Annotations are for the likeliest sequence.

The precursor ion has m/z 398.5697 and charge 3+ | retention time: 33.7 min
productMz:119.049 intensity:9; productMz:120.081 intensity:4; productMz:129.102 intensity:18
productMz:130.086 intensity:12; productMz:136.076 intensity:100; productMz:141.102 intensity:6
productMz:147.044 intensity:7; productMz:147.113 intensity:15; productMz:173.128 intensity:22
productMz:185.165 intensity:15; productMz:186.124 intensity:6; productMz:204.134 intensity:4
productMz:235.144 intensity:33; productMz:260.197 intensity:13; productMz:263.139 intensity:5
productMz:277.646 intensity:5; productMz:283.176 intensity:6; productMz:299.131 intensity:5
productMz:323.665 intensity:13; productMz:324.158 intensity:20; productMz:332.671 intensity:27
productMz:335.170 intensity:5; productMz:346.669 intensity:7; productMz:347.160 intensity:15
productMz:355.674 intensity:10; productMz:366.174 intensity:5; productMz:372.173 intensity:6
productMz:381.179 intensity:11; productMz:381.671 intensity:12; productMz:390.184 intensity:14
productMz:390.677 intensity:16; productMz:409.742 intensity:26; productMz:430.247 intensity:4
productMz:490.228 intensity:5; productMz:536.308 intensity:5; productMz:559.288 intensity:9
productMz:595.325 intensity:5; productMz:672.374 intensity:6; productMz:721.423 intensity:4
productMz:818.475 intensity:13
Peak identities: 147.113 = y1 +K | 260.197 = y2 +I | 536.308 = y4 +FE | 721.423 = y5 +K[+57.0215] | 818.475 = y6 +P | 409.742 = y6 2+ | 263.139 = b2 +YV | 129.102 = y1-H2O | 130.086 = y1-NH3 | 235.144 = a2 | 283.176 = int PK[+57.0215] | 430.247 = int PK[+57.0215]F | 559.288 = int PK[+57.0215]FE | 672.374 = int PK[+57.0215]FEI | 120.081 = imm. F | 136.076 = imm. Y
Sequence: YVLPK[+57.0215]FEIK (90%)
Modified residues: carbamidomethylation on K5 | Molecular formula: C59H92N12O14 | Calculated monoisotopic mass: 1192.6856 Da | Precursor error: +1.4 ppm | Intensity explained: 52% | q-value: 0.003 | Residues whose order the peaks leave open: Y1-V2, F6-E7

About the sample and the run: Sample: Salmo salar. The sample: material: blood serum. Proteins were subjected to digestion with trypsin. These are HCD spectra acquired on Q Exactive.